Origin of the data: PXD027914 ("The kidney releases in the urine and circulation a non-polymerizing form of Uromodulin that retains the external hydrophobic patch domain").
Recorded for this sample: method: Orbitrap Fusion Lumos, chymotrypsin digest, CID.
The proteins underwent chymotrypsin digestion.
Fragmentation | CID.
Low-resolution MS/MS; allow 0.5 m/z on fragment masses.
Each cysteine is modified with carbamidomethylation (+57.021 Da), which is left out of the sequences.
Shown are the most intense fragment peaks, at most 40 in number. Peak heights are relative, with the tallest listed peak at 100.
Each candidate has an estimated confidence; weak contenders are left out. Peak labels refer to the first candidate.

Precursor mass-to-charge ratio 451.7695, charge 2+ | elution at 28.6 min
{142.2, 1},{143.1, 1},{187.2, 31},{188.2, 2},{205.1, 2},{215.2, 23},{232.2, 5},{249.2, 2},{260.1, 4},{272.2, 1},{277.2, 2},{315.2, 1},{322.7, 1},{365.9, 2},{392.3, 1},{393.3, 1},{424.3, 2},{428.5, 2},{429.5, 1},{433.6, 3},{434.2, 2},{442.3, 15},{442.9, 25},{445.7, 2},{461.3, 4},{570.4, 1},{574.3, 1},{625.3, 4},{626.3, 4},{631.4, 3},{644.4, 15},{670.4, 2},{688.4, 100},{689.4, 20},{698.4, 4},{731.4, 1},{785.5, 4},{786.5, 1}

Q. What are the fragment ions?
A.
- y2, 205.1
- y5, 461.3
- y7, 631.4
- y8, 688.4
- b2, 215.2
- b5, 442.3
- b6, 570.4
- b8, 698.4
- b9, 785.5
- a2, 187.2
- p-H2O++, 442.9
- y8 isotope, 689.4
- b9 isotope, 786.5

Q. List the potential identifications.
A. TIGGIKGASV, probability 0.99

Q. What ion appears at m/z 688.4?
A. The peak at m/z 688.4 is assigned to y8, which represents the last 8 residues (GGIKGASV), charge 1+.

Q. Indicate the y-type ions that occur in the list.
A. y2, y5, y7 and y8.

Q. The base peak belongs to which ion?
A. The ion observed at m/z 688.4 is y8. It represents the last 8 residues (GGIKGASV), charge 1+.